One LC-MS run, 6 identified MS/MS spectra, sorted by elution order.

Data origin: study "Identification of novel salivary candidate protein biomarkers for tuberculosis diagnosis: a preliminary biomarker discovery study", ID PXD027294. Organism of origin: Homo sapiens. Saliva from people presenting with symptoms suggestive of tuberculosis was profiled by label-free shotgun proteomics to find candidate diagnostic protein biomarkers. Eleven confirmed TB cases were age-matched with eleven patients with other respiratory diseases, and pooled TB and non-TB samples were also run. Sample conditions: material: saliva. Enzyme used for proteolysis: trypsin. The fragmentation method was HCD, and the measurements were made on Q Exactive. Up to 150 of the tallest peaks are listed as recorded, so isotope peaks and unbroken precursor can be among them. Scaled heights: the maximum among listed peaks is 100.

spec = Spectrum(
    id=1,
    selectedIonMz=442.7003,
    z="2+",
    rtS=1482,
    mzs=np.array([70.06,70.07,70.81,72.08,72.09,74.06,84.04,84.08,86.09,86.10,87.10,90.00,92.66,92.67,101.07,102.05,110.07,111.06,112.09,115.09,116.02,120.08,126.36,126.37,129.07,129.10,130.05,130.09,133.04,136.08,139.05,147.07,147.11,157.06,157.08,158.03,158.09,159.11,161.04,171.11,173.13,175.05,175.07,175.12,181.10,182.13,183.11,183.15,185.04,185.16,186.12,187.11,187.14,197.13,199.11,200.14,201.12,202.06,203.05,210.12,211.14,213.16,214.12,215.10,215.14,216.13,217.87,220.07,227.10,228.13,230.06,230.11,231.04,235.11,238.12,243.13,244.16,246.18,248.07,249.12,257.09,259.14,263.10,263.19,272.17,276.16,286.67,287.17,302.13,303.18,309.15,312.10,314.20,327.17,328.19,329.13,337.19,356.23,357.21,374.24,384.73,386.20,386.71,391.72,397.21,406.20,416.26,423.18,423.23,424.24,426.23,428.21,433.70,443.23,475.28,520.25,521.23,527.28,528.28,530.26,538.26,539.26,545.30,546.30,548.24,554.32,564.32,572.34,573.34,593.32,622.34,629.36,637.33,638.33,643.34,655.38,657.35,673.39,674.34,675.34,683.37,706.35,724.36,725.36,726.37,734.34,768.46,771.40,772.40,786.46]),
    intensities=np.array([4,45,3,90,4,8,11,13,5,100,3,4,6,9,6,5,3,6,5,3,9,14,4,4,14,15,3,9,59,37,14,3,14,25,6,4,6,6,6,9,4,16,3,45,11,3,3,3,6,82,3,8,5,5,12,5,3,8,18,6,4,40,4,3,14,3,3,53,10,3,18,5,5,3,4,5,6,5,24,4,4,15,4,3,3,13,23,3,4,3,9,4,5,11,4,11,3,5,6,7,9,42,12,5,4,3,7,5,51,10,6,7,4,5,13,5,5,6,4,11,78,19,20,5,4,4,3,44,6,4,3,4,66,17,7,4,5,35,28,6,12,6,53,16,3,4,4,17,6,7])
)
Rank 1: C[Carbamidomethyl]SVDFTR
Probability correct: 99%
Competing matches: -
Formula: C36H57N11O13S
Precursor neutral mass: 883.386 Da
Peaks accounted for: 72.08 V immonium, 74.06 T immonium, 112.09 R-NH3 immonium, 120.08 F immonium, 133.04 a1, 158.09 y1-NH3, 175.12 y1, 220.07 a2, 230.06 b2-H2O, 248.07 b2, 259.14 y2-NH3, 276.16 y2, 302.13 internal SVD, 329.13 b3-H2O, 406.20 y3-NH3, 423.23 y3, 424.24 y3 isotope, 433.70 precursor-H2O++, 520.25 y4-H2O, 521.23 y4-NH3, 538.26 y4, 539.26 y4 isotope, 637.33 y5, 638.33 y5 isotope, 706.35 y6-H2O, 724.36 y6, 725.36 y6 isotope, 726.37 y6 2nd isotope

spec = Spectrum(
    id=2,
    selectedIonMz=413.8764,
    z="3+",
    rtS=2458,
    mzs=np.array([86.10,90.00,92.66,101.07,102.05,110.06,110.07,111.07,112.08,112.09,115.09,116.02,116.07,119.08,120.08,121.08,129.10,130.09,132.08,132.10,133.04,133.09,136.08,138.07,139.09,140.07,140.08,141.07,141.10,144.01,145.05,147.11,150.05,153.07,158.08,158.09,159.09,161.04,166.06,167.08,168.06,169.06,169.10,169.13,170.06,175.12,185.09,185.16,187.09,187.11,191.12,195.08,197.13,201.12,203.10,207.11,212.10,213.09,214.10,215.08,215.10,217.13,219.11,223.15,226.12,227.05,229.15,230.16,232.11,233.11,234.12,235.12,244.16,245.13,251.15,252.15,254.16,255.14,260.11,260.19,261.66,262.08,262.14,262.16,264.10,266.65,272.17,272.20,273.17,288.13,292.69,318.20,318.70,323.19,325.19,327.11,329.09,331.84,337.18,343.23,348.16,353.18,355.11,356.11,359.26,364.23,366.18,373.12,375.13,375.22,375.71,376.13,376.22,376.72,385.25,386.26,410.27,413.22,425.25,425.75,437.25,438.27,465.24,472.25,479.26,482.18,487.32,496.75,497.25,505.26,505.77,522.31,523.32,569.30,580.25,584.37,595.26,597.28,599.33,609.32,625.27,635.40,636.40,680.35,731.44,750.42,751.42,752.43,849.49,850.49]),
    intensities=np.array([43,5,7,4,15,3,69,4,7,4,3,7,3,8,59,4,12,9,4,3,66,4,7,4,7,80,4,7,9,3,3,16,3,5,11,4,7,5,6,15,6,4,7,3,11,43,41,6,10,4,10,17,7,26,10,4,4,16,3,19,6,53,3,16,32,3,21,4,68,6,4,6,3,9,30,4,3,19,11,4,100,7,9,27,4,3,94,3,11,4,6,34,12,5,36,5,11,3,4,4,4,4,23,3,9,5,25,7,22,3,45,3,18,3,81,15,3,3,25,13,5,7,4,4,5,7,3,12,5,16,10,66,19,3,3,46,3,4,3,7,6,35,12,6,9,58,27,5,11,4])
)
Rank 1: ETC[Carbamidomethyl]VDLHLPR
Probability correct: 99%
Competing matches: -
Formula: C52H86N16O17S
Precursor neutral mass: 1238.607 Da
Peaks accounted for: 86.10 L/I immonium, 102.05 a1, 110.07 H immonium, 111.07 H immonium isotope, 112.09 R-NH3 immonium, 133.04 C(cam) immonium, 158.09 y1-NH3, 175.12 y1, 187.11 internal VD-CO, 203.10 a2, 213.09 b2-H2O, 215.10 internal VD, 223.15 internal LH-CO, 232.11 internal C[Carbamidomethyl]V-CO, 233.11 internal C[Carbamidomethyl]V-CO isotope, 251.15 internal LH, 252.15 internal LH isotope, 254.16 y2-H2O, 255.14 y2-NH3, 260.11 internal C[Carbamidomethyl]V, 261.66 y4++, 262.08 internal TC[Carbamidomethyl], 262.16 y4++ isotope, 272.17 y2, 273.17 y2 isotope, 318.20 y5++, 318.70 y5++ isotope, 337.18 y8+++, 364.23 internal LHL, 366.18 internal DLH, 373.12 b3-H2O, 375.13 internal C[Carbamidomethyl]VD, 375.71 y6++, 376.13 internal C[Carbamidomethyl]VD isotope, 376.22 y6++ isotope, 376.72 y6++ 2nd isotope, 385.25 y3, 386.26 y3 isotope, 425.25 y7++, 425.75 y7++ isotope, 465.24 internal VDLH, 479.26 internal DLHL, 496.75 y8-NH3++, 497.25 y8-NH3++ isotope, 505.26 y8++, 505.77 y8++ isotope, 522.31 y4, 523.32 y4 isotope, 635.40 y5, 636.40 y5 isotope, 750.42 y6, 751.42 y6 isotope, 752.43 y6 2nd isotope, 849.49 y7

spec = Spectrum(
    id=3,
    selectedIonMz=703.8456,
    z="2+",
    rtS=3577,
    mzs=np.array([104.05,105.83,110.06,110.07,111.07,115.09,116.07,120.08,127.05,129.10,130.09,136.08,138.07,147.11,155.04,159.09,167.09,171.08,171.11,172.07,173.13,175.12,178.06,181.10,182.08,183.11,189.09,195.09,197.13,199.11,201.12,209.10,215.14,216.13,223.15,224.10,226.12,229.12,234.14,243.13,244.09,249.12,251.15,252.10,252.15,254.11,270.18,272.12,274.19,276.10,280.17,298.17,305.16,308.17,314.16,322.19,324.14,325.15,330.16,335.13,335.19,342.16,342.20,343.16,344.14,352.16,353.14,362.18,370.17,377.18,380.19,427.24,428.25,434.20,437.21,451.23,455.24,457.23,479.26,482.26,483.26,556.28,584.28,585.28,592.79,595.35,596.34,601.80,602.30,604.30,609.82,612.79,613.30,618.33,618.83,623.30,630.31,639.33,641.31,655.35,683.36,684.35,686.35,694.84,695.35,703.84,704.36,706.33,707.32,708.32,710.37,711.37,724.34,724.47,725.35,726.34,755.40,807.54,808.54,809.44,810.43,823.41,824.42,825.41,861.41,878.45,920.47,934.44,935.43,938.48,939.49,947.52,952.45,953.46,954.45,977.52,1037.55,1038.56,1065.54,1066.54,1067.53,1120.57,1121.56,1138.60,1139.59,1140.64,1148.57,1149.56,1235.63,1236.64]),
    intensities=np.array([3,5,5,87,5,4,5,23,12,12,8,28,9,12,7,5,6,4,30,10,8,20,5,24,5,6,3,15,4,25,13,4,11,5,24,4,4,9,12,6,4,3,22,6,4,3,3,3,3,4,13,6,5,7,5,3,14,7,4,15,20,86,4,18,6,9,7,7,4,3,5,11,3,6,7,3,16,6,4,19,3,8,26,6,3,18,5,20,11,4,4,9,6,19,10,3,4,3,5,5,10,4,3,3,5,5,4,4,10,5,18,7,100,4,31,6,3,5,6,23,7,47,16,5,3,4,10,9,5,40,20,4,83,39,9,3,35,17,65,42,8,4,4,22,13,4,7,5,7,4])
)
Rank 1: FGHLEVPSSMFR
Probability correct: 99%
Competing matches: -
Formula: C64H95N17O17S
Precursor neutral mass: 1405.677 Da
Peaks accounted for: 104.05 M immonium, 110.07 H immonium, 111.07 H immonium isotope, 120.08 F immonium, 167.09 internal GH-CO, 175.12 y1, 195.09 internal GH, 197.13 internal VP, 201.12 internal EV-CO, 215.14 internal LE-CO, 223.15 internal HL-CO, 229.12 internal EV, 243.13 internal LE, 251.15 internal HL, 252.15 internal HL isotope, 254.11 internal PSS-H2O, 272.12 internal PSS, 305.16 y2-NH3, 308.17 internal GHL, 314.16 a3, 322.19 y2, 324.14 b3-H2O, 342.16 b3, 343.16 b3 isotope, 362.18 internal HLE-H2O, 380.19 internal HLE, 437.21 internal GHLE, 455.24 b4, 479.26 internal HLEV, 556.28 a5, 584.28 b5, 585.28 b5 isotope, 592.79 y10-H2O++, 601.80 y10++, 602.30 y10++ isotope, 630.31 y11++, 683.36 b6, 694.84 precursor-H2O++, 706.33 y6-H2O, 707.32 y6-NH3, 708.32 y6-NH3 isotope, 724.34 y6, 725.35 y6 isotope, 726.34 y6 2nd isotope, 823.41 y7, 824.42 y7 isotope, 934.44 y8-H2O, 935.43 y8-NH3, 952.45 y8, 953.46 y8 isotope, 1065.54 y9, 1066.54 y9 isotope

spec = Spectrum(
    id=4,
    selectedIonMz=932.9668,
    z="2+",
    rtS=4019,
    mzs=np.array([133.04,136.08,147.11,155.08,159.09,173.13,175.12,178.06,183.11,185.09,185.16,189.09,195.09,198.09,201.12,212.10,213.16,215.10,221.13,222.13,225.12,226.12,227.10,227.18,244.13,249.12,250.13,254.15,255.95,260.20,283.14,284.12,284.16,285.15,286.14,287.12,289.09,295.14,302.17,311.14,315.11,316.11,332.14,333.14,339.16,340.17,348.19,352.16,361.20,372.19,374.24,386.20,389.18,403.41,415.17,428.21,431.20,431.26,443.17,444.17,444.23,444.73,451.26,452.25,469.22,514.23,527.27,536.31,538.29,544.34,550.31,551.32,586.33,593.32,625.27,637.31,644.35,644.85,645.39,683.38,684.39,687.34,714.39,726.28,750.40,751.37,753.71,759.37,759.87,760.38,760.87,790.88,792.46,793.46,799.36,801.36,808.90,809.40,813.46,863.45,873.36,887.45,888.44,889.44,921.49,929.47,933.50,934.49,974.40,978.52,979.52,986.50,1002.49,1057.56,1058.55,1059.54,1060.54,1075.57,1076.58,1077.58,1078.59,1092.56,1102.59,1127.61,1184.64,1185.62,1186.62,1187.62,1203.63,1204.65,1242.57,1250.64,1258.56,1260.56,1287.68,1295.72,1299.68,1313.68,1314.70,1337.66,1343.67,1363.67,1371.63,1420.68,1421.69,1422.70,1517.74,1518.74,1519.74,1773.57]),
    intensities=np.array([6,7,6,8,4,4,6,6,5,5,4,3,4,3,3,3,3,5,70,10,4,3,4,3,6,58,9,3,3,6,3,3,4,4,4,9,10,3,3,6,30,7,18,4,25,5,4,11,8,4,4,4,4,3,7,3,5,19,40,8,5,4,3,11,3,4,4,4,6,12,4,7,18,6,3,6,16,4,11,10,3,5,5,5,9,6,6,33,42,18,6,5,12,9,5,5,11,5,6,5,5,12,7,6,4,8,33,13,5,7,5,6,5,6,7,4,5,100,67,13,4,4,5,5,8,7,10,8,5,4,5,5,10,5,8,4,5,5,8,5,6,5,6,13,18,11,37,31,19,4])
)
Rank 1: TFVPGC[Carbamidomethyl]QPGEFTLGNIK
Probability correct: 99%
Competing matches: -
Formula: C84H129N21O25S
Precursor neutral mass: 1863.919 Da
Peaks accounted for: 133.04 C(cam) immonium, 147.11 y1, 155.08 internal PG, 221.13 a2, 222.13 a2 isotope, 226.12 internal QP, 249.12 b2, 250.13 b2 isotope, 254.15 internal VPG, 260.20 y2, 283.14 internal QPG, 284.12 internal PGE, 285.15 internal LGN, 289.09 internal C[Carbamidomethyl]Q, 315.11 internal PGC[Carbamidomethyl], 316.11 internal PGC[Carbamidomethyl] isotope, 348.19 b3, 374.24 y3, 386.20 internal TLGN, 431.26 y4, 443.17 internal PGC[Carbamidomethyl]Q, 444.17 internal PGC[Carbamidomethyl]Q isotope, 452.25 y8-H2O++, 538.29 y10++, 544.34 y5, 593.32 y11-H2O++, 645.39 y6, 759.37 y14++, 759.87 y14++ isotope, 760.38 y14++ 2nd isotope, 792.46 y7, 793.46 y7 isotope, 808.90 y15++, 978.52 y9, 1057.56 y10-H2O, 1058.55 y10-NH3, 1075.57 y10, 1076.58 y10 isotope, 1077.58 y10 2nd isotope, 1078.59 y10 3rd isotope, 1185.62 y11-H2O, 1203.63 y11, 1204.65 y11 isotope, 1363.67 y12, 1420.68 y13, 1421.69 y13 isotope, 1422.70 y13 2nd isotope, 1517.74 y14, 1518.74 y14 isotope, 1519.74 y14 2nd isotope

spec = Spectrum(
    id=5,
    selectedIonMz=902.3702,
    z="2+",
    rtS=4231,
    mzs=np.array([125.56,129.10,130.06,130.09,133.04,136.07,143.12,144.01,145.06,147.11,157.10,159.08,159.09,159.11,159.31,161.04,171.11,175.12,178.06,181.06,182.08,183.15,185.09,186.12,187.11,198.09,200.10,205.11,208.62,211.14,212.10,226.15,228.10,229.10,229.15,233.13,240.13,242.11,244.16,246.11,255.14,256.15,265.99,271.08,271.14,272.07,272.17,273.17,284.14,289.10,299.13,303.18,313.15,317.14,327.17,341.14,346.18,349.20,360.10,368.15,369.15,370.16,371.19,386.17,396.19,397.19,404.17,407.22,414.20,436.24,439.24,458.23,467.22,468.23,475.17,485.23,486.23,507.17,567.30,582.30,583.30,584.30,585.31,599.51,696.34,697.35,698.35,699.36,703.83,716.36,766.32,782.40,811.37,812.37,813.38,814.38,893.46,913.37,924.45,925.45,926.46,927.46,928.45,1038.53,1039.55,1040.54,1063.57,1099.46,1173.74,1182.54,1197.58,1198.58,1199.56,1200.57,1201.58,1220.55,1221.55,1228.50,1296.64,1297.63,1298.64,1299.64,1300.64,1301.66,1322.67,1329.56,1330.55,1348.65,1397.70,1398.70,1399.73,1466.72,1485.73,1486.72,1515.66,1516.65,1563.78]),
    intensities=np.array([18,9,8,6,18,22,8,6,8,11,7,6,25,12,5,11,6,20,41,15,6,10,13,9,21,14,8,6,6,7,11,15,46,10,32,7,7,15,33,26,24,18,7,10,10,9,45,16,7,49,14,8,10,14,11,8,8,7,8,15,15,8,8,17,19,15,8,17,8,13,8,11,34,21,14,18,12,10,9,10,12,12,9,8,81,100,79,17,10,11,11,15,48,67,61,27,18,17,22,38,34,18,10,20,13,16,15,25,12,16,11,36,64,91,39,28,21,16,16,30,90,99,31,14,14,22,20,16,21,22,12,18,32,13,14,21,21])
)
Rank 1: C[Carbamidomethyl]QWTEWFDEDYPK
Probability correct: 90%
Competing matches: -
Formula: C83H106N18O26S
Precursor neutral mass: 1802.726 Da
Peaks accounted for: 129.10 y1-H2O, 130.09 y1-NH3, 133.04 a1, 136.07 Y immonium, 147.11 y1, 159.09 W immonium, 226.15 y2-H2O, 244.16 y2, 271.08 b2-H2O, 272.07 b2-NH3, 289.10 b2, 407.22 y3, 475.17 b3, 766.32 y6, 1099.46 y8, 1228.50 y9, 1329.56 y10

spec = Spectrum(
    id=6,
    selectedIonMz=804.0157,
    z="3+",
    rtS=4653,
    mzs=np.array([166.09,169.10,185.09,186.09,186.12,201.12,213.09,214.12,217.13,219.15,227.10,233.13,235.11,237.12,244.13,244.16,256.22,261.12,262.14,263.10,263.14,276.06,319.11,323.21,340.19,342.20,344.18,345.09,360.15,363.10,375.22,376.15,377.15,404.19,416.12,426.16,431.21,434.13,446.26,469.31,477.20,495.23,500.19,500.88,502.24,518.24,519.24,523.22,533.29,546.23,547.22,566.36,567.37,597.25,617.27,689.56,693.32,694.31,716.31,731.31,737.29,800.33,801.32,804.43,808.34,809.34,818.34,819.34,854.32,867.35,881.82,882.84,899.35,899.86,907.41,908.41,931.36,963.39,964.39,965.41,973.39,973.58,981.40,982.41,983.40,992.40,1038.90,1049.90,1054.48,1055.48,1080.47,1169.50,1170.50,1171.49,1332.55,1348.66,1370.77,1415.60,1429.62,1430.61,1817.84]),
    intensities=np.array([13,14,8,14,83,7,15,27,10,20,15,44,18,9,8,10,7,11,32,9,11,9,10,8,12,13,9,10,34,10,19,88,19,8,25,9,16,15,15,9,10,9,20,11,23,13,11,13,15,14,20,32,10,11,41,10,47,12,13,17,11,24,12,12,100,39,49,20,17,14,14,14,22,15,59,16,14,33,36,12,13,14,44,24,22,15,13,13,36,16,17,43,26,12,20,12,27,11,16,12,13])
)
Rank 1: DPFWANSYPYDFVDC[Carbamidomethyl]SAIDK
Probability correct: 98%
Competing matches: -
Formula: C111H148N24O35S
Precursor neutral mass: 2409.025 Da
Peaks accounted for: 185.09 a2, 186.09 internal AN, 213.09 b2, 233.13 internal YP-CO, 235.11 internal DF-CO, 244.13 y2-H2O, 261.12 internal YP, 262.14 y2, 263.10 internal DF, 276.06 internal DC[Carbamidomethyl], 319.11 internal C[Carbamidomethyl]SA, 345.09 internal DC[Carbamidomethyl]S-H2O, 360.15 b3, 363.10 internal DC[Carbamidomethyl]S, 375.22 y3, 376.15 internal PYD, 377.15 internal PYD isotope, 426.16 internal YDF, 431.21 internal PFW, 434.13 internal DC[Carbamidomethyl]SA, 446.26 y4, 502.24 internal PFWA, 518.24 a4, 533.29 y5, 546.23 b4, 617.27 b5, 693.32 y6, 731.31 b6, 800.33 b7-H2O, 801.32 b7-NH3, 808.34 y7, 809.34 y7 isotope, 818.34 b7, 819.34 b7 isotope, 907.41 y8, 908.41 y8 isotope, 963.39 b8-H2O, 964.39 b8-H2O isotope, 981.40 b8, 982.41 b8 isotope, 1054.48 y9, 1055.48 y9 isotope, 1169.50 y10, 1170.50 y10 isotope, 1332.55 y11, 1429.62 y12, 1430.61 y12 isotope